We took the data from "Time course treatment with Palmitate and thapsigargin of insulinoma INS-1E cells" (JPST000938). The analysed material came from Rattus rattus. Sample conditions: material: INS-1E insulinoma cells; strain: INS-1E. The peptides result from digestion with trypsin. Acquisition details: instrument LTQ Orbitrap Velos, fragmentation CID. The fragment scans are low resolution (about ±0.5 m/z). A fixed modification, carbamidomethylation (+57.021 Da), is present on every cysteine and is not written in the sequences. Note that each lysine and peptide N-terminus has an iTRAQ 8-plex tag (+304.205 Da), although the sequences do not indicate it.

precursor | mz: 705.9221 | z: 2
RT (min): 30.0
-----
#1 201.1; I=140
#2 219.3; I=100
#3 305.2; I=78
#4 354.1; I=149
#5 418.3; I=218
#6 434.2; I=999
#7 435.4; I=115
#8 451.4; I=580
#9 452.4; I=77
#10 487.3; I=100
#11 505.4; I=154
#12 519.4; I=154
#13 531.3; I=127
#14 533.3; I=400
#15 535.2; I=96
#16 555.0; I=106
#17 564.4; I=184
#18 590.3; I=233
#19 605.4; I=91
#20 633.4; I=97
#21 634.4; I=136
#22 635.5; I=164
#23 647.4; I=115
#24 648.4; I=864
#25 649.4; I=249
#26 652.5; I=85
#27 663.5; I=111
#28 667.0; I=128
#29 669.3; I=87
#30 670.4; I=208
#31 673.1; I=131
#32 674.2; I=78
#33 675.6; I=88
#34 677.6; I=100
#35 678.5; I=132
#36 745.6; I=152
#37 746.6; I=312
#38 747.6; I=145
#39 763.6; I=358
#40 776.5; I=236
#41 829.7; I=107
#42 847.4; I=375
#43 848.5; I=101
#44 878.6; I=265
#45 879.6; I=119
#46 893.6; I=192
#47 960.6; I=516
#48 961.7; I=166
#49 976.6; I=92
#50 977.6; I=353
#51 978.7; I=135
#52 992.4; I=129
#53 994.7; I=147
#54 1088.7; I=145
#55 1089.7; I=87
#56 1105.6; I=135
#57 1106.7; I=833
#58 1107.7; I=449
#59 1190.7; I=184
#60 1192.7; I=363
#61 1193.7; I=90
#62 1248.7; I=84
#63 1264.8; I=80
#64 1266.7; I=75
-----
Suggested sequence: EVDQAIK
Confidence: 0.98
PTMs: only the fixed ones
Chemical formula: C48[13C]14H107N15[15N]2O19
Calculated mass: 1409.8340 Da
Mass error: -3.0 ppm
Matched intensity: 49%
Cleavages seen: 6 of 6
Precursor neutral mass: 1409.830 Da
Order not fixed by the main ion series: none
Annotated peaks: b1 (434.2) | b3 (648.4) | y1 (451.4) | b6 (960.6) | b2 (533.3) | b5 (847.4) | y4 (763.6) | y6 (977.6) | y5 (878.6) | b3 isotope (649.4) | b4 (776.5) | y2 (564.4) | b6 isotope (961.7) | y3 (635.5) | a2 (505.4) | y4-H2O (745.6) | y6 isotope (978.7) | y5 isotope (879.6) | b1 isotope (435.4) | b5 isotope (848.5) | y1 isotope (452.4)